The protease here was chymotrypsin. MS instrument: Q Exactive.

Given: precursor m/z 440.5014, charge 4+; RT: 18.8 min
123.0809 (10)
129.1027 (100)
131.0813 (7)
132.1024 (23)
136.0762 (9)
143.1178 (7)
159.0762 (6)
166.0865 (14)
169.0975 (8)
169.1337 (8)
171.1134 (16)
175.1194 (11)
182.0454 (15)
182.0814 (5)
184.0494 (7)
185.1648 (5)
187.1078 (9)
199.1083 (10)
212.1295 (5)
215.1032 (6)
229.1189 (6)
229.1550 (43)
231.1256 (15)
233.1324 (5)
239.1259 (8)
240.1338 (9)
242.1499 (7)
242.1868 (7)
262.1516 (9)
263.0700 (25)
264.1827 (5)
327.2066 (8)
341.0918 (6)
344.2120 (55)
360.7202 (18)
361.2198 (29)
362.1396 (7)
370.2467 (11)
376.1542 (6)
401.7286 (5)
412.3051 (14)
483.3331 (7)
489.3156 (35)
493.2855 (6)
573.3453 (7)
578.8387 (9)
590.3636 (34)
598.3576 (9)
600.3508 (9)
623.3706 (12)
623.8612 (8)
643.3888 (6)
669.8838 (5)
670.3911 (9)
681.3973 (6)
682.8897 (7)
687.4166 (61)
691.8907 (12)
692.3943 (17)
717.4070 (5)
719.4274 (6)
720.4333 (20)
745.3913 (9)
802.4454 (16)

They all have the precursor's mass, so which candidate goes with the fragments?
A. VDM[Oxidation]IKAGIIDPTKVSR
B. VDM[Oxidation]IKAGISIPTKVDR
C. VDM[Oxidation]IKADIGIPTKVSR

Option: A; peptide: VDM[Oxidation]IKAGIIDPTKVSR. For the b and y ions, the match counts are 12 for A, 4 for B and 10 for C.

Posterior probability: 99%
Assigned peaks:
| m/z | ion |
|---|---|
| 175.1194 | y1 |
| 187.1078 | a2 |
| 215.1032 | b2 |
| 242.1499 | int(AGI) |
| 262.1516 | y2 |
| 344.2120 | y6^2 |
| 361.2198 | y3 |
| 362.1396 | b3 |
| 370.2467 | int(IKAG) |
| 376.1542 | int(DM[Oxidation]I) |
| 401.7286 | y7^2 |
| 489.3156 | y4 |
| 578.8387 | y11^2 |
| 590.3636 | y5 |
| 670.3911 | y6-17 |
| 687.4166 | y6 |
| 802.4454 | y7 |